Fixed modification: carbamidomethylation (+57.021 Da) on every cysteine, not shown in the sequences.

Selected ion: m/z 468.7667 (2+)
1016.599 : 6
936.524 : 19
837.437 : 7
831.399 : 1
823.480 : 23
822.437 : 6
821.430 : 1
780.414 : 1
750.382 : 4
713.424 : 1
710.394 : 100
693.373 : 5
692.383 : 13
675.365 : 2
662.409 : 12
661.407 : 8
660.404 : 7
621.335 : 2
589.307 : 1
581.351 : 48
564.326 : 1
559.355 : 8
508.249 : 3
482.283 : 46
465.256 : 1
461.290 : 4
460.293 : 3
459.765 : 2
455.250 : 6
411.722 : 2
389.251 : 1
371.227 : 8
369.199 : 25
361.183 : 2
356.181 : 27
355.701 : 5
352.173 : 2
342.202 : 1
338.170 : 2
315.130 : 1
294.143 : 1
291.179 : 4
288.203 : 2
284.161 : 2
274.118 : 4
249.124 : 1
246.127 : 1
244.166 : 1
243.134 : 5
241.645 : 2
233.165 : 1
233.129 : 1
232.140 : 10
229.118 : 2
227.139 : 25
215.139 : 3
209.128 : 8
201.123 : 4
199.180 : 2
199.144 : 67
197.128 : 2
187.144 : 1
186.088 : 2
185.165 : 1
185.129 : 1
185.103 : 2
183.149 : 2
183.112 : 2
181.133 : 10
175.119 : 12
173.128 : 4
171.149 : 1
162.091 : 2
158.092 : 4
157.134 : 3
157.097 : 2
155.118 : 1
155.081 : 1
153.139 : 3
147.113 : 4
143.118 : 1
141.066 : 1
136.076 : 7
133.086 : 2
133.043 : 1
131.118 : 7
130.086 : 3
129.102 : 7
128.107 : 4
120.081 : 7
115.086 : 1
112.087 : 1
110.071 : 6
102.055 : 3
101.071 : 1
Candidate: [Acetyl]-ALEVIHGR (confidence 0.85)
Calculated mass: 935.5189 Da
Precursor mass error: -0.0 ppm
Explained intensity: 71%
Bonds covered: 7 of 7
What each peak is:
y1: 175.12
y2: 232.14
y3: 369.20
y4: 482.28
y4^2: 241.65
y5: 581.35
y5^2: 291.18
y6: 710.39
y6^2: 355.70
y7: 823.48
b2: 227.14
b3: 356.18
b4: 455.25
y1-17: 158.09
y3-17: 352.17
y4-17: 465.26
y4-17^2: 233.13
y5-17: 564.33
y6-18: 692.38
y6-17: 693.37
b2-18: 209.13
b3-18: 338.17
a2: 199.14
precursor-18^2: 459.77
precursor: 936.52
internal EV-28: 201.12
internal LE-28: 215.14
internal EV: 229.12
internal LE: 243.13
internal LEV: 342.20
E immonium: 102.06
H immonium: 110.07
R-17 immonium: 112.09

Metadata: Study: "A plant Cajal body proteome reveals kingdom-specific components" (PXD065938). Sample organism: Nicotiana benthamiana. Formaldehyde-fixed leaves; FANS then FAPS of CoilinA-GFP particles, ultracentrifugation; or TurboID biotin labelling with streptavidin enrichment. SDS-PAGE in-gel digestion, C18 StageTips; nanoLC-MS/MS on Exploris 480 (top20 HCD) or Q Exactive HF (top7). Enzyme used for proteolysis: trypsin. Processing: isotope clusters collapsed and converted to charge 1; other peaks left as measured.